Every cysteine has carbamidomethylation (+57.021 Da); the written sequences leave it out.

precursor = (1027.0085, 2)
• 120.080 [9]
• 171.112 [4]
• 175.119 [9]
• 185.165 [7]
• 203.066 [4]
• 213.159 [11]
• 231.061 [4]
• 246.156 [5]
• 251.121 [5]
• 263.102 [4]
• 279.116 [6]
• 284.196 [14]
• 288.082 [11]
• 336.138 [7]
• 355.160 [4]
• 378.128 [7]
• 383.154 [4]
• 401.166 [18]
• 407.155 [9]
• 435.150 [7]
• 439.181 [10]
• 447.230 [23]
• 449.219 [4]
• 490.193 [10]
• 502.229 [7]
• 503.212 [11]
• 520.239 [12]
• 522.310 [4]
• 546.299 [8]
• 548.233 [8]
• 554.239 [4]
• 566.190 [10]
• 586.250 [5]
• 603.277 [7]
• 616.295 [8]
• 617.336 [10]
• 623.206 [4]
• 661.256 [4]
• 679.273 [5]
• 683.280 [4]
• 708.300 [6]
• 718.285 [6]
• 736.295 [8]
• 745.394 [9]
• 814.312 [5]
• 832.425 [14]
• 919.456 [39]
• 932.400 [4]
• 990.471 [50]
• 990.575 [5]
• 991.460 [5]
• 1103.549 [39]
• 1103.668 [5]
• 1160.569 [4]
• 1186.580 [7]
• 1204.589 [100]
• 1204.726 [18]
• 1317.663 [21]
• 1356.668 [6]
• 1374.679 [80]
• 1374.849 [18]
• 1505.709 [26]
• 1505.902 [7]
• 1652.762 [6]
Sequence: LGN[+0.9840]DFMGITLASSQAVSNAR (99%)
Elemental formula: C86H141N25O31S | Calculated mass: 2051.9946 Da | Precursor mass error: +3.8 ppm | Share of listed intensity explained: 29% | Taxon: Homo sapiens | Order not shown by the fragments: L1-G2, N3-D4, I8-A11, S17-N18
Interpreted peaks: {"y1": 175.119, "y2": 246.156, "y4": 447.230, "y5": 546.299, "y6": 617.336, "y7": 745.394, "y8": 832.425, "y9": 919.456, "b2": 171.112, "b4": 401.166, "b5": 548.233, "b6": 679.273, "b7": 736.295, "b4-H2O": 383.154, "b7-H2O": 718.285, "a5": 520.239, "a7": 708.300, "internal GN[+0.9840]D": 288.082, "internal FMG": 336.138, "internal N[+0.9840]DF": 378.128, "internal GN[+0.9840]DF": 435.150, "internal FMGI": 449.219, "imm. F": 120.080}

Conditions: The biological material was derived from Homo sapiens. Conditions of this sample: clinical group: histologically normal; time: adult; material: ovary; extract: basic reversed-phase peptide fractionation; method: basic reversed-phase fractionation, LTQ Orbitrap Elite; fraction: 23. Protease: trypsin. Peptide fragmentation: HCD.